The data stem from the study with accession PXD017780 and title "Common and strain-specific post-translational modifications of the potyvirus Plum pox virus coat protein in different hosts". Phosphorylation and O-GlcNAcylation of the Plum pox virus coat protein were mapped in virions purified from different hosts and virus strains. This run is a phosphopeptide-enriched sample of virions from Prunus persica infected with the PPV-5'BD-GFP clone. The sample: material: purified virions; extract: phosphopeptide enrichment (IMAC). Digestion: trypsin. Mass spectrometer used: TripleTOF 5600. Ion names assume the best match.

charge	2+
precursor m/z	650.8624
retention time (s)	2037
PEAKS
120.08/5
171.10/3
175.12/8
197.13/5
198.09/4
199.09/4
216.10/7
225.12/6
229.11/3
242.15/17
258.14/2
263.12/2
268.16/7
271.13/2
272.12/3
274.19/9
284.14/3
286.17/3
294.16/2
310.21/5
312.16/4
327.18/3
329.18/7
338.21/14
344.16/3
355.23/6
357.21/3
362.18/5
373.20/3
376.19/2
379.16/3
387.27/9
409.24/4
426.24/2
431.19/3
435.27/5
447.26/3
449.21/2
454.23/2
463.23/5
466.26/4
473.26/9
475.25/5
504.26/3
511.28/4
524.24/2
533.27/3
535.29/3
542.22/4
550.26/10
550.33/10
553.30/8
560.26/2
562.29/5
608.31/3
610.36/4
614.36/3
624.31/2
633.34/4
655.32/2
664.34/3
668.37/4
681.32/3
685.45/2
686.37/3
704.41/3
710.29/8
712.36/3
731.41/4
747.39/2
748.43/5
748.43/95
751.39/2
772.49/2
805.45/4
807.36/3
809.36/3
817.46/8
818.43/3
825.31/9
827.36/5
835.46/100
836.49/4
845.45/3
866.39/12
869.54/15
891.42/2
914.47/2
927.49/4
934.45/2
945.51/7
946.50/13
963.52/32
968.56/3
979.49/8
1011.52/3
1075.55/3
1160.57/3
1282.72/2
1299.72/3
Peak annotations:
* 175.12 = y1
* 274.19 = y2
* 387.27 = y3
* 550.33 = y4
* 748.43 = y6
* 835.46 = y7
* 963.52 = y8
* 225.12 = b2
* 338.21 = b3
* 466.26 = b4
* 553.30 = b5
* 751.39 = b7
* 914.47 = b8
* 731.41 = y6-NH3
* 817.46 = y7-H2O
* 818.43 = y7-NH3
* 409.24 = y7-H2O 2+
* 945.51 = y8-H2O
* 946.50 = y8-NH3
* 473.26 = y8-H2O 2+
* 535.29 = b5-H2O
* 633.34 = b6-NH3
* 197.13 = a2
* 310.21 = a3
* 198.09 = internal-QS-H2O
* 216.10 = internal-QS
* 242.15 = internal-IQ
* 329.18 = internal-IQS
* 355.23 = internal-IIQ
* 475.25 = internal-PTYI
Interpretation: (-17.03)-QIIQSPTYIVR (99%)
Formula: C60H97N15O17 | Calculated mass: 1299.7187 Da | Precursor error: -6.5 ppm | Matched intensity: 60% | Cleavages seen: 8 of 10 | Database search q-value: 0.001 | Precursor neutral mass: 1299.710 Da | Residues the ladder does not order: Q1-I2, P6-T7